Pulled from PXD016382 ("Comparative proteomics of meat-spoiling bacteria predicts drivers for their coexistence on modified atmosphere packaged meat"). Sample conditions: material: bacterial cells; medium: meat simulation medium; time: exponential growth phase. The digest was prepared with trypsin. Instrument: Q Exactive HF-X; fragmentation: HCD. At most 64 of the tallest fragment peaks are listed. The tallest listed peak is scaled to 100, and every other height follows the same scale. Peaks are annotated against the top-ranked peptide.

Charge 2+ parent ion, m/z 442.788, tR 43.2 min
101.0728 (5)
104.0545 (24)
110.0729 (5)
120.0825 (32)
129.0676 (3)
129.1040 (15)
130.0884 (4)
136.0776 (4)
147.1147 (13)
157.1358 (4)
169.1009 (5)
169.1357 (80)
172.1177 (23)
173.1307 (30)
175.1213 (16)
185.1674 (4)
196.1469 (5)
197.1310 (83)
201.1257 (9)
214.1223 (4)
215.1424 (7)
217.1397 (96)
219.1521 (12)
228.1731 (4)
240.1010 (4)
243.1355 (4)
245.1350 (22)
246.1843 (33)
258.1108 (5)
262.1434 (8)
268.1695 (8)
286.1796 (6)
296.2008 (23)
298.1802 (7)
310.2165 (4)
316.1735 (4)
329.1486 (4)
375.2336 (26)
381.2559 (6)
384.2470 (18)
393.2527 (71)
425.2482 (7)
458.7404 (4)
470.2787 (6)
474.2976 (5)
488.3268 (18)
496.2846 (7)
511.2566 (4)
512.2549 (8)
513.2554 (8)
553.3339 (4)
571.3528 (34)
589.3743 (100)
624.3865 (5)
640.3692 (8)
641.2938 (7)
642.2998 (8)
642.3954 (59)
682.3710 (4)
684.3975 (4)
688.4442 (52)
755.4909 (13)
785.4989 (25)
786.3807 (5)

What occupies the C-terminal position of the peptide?
Arginine (R)

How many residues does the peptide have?
Residue count: 8.

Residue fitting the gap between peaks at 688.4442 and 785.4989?
The gap is 97.0547, which matches proline (P), residue mass 97.0528.

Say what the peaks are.
175.1213 -> y(1), 488.3268 -> y(4), 589.3743 -> y(5), 688.4442 -> y(6), 785.4989 -> y(7), 393.2527 -> y(7)++, 197.1310 -> b(2), 296.2008 -> b(3), 384.2470 -> y(7)-H2O++, 169.1357 -> a(2), 173.1307 -> internal-VT-CO, 201.1257 -> internal-VT, 215.1424 -> internal-TI, 298.1802 -> internal-PVT

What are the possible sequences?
{"VPVTILSR": "firm, 99%"}

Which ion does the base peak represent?
The annotation at m/z 589.3743 is y(5), which stands for the last 5 residues (TILSR), charge 1+.

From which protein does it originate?
DNA-directed DNA polymerase (dnaX, A0AB35G0U9, Leuconostoc gelidum), residues 149 to 156; the same sequence is also encoded elsewhere (other genes: 2).

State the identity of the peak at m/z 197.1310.
mz=197.1310; ion=b(2); description=the first 2 residues (VP), charge 1+